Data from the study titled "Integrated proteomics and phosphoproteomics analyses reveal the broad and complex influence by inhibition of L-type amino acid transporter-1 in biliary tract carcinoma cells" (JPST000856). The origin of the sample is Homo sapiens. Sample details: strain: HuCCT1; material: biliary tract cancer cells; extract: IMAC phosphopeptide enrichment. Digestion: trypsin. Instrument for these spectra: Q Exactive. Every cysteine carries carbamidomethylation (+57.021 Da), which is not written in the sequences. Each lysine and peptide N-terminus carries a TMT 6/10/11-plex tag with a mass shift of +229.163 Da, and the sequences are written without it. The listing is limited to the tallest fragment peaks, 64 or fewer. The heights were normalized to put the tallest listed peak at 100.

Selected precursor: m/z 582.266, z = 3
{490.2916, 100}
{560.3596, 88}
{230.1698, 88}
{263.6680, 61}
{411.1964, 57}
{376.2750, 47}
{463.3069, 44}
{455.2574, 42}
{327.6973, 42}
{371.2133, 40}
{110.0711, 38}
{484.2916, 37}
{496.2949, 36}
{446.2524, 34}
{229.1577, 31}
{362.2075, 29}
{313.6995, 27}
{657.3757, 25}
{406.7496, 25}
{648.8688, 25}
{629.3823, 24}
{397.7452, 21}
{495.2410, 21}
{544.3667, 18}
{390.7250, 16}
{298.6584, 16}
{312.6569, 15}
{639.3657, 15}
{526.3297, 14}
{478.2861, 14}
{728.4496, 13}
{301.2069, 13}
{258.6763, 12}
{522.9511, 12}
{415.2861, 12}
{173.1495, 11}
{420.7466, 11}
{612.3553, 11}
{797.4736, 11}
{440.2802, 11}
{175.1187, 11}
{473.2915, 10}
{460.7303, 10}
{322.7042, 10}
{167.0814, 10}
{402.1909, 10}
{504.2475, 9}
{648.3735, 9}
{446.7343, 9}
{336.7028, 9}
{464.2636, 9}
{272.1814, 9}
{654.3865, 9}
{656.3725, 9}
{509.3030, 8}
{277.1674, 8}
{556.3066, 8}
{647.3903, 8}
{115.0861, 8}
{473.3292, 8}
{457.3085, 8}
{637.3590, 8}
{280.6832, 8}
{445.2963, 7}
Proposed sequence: ARS[Phospho]QS[Phospho]VS[Phospho]PSK, 99%
Modifications: phosphorylation on S3, phosphorylation on S5 and phosphorylation on S7
Chemical formula: C58[13C]8H118N17[15N]2O29P3
Precursor neutral mass: 1743.776 Da
Peak assignments: y1+ +K (376.2750), y2+ +S (463.3069), y3+ +P (560.3596), y3++ (280.6832), b1+ +A (301.2069), b2+ +R (457.3085), b2++ (229.1577), b3++ +S[Phospho] (312.6569), y2-H2O+ (445.2963), y4-H3PO4+ (629.3823), y5-H3PO4+ (728.4496), b2-NH3+ (440.2802), b3-H3PO4+ (526.3297), b3-H3PO4++ (263.6680), b4-H3PO4+ (654.3865), b4-H3PO4++ (327.6973), b5-H3PO4++ (411.1964), b6-H3PO4++ (460.7303), tag ion (230.1698)